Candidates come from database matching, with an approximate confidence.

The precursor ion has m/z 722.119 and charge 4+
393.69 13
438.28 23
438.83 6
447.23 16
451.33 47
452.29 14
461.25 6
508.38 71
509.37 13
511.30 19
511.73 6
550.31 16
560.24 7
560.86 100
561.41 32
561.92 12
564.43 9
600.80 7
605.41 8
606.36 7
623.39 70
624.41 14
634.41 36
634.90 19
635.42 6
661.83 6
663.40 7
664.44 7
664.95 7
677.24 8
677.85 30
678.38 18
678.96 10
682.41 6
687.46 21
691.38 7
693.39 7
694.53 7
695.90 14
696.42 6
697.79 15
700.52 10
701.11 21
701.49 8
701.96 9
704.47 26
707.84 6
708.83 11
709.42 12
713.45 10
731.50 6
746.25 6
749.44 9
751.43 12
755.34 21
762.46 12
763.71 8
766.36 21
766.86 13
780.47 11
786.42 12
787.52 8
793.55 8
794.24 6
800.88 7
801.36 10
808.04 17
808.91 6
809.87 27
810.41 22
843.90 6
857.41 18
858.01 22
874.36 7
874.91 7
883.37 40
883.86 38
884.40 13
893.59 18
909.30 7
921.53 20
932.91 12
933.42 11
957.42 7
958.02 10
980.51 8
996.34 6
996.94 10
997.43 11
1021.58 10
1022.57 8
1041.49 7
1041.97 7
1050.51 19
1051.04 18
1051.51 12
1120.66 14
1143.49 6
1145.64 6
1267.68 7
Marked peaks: 451.33 is y1 +K[+304.2071], 508.38 is y2 +G, 623.39 is y3 +D, 786.42 is y4 +Y, 857.41 is y5 +A, 708.83 is y10 2+, 766.36 is y11 2+ +D, 809.87 is y12 2+ +S, 883.37 is y13 2+ +F, 932.91 is y14 2+ +V, 996.94 is y15 2+ +Q, 693.39 is b4, 780.47 is b5 +S, 893.59 is b6 +I, 1021.58 is b7 +Q, 1120.66 is b8 +V, 560.86 is b8 2+, 1267.68 is b9 +F, 634.41 is b9 2+, 677.85 is b10 2+ +S, 1050.51 is b17 2+, 605.41 is y3-H2O, 762.46 is b5-H2O, 452.29 is y1 13C, 509.37 is y2 13C, 624.41 is y3 13C, 787.52 is y4 13C, 1022.57 is b7 13C
Match: [+304.2071]-SLTSSIQVFSDDTDLDAYDGK[+304.2071] (0.99)
Modified residues: a TMTpro tag on the N-terminus and a TMTpro tag on K21
Molecular formula: C113[13C]14H199N25[15N]4O46
Matched intensity: 45%
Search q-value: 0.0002
Protein match: Uncharacterized protein (KY5_5610, A0A291QGE9)
Observed mass: 2884.447 Da
Residues whose order the peaks leave open: S1-S4, D12-D16

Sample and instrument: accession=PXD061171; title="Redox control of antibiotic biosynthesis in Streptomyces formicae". organism=Streptomyces formicae. Experimental condition: material: whole-cell biomass; medium: SFM agar; time: 5 days growth. Protein cleavage by trypsin. Measured on Orbitrap Eclipse (CID). Fragment m/z values are accurate only to about 0.5.